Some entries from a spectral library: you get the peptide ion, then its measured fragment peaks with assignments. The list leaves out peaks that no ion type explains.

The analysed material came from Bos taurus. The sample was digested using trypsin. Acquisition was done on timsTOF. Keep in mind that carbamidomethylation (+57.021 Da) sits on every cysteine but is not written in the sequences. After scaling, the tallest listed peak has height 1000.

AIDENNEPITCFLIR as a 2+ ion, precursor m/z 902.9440
1019.5677 [1000] "y8"
708.3879 [394] "y5"
548.3467 [373] "y4"
786.3203 [339] "b7"
622.8217 [221] "y10-H2O^2"
473.1566 [208] "internal DENN"
769.2899 [193] "b7-NH3"
510.2818 [178] "y8^2"
429.1957 [158] "b4"
867.4185 [158] "y14^2"
894.4422 [145] "p-NH3^2"
358.1346 [135] "internal ENN"
809.4191 [135] "y6"
1148.6108 [134] "y9"
525.2393 [128] "b5-H2O"
Assignment confidence: 99%

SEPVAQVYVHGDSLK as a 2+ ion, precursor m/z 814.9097
1412.7424 [1000] "y13"
1628.8154 [673] "p"
1216.6216 [353] "y11"
918.4539 [290] "y8"
1017.5289 [243] "y9"
755.3951 [183] "y7"
656.3395 [180] "y6"
711.3596 [120] "b7"
314.1310 [119] "b3"
1145.5969 [89] "y10"
495.2881 [81] "internal PVAQV"
973.4954 [60] "b9"
612.2825 [57] "b6"
413.2030 [55] "b4"
519.2728 [55] "y5"
806.3928 [43] "p-NH3^2"
396.2212 [42] "internal PVAQ"
484.2360 [41] "b5"
874.4324 [37] "b8"
573.3057 [32] "y10^2"
693.3486 [29] "b7-H2O"
771.3995 [27] "y14^2"
466.2273 [27] "b5-H2O"
462.2549 [26] "y4"
395.1872 [25] "b4-H2O"
Assignment confidence: 99%

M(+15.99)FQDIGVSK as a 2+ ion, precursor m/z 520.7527
746.4023 [1000] "y7"
618.3416 [910] "y6"
729.3733 [852] "y7-NH3"
503.3187 [571] "y5"
390.2334 [548] "y4"
644.3032 [397] "b6-CH4SO"
893.4692 [347] "y8"
743.3702 [309] "b7-CH4SO"
267.1186 [244] "a2"
234.1470 [218] "y2"
405.1518 [157] "b3-H2O"
231.1138 [133] "b2-CH4SO"
216.1313 [107] "y2-H2O"
789.3596 [106] "b7-H2O"
538.1980 [104] "b4"
728.3892 [104] "y7-H2O"
708.2900 [103] "b6"
359.1696 [98] "b3-CH4SO"
423.1692 [95] "b3"
395.1780 [92] "a3"
Assignment confidence: 99%

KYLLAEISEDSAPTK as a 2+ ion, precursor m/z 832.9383
1664.8662 [1000] "p"
345.2133 [59] "y3"
503.2816 [51] "y5"
405.2470 [39] "b3"
1147.5577 [38] "y11"
947.4645 [29] "y9"
1076.5089 [29] "y10"
1320.6517 [28] "b12"
387.2343 [28] "b3-H2O"
264.1727 [22] "a2"
1260.6218 [21] "y12"
490.3370 [20] "a4"
518.3275 [17] "b4"
416.2457 [16] "y4"
377.2607 [14] "a3"
292.1623 [13] "b2"
Assignment confidence: 99%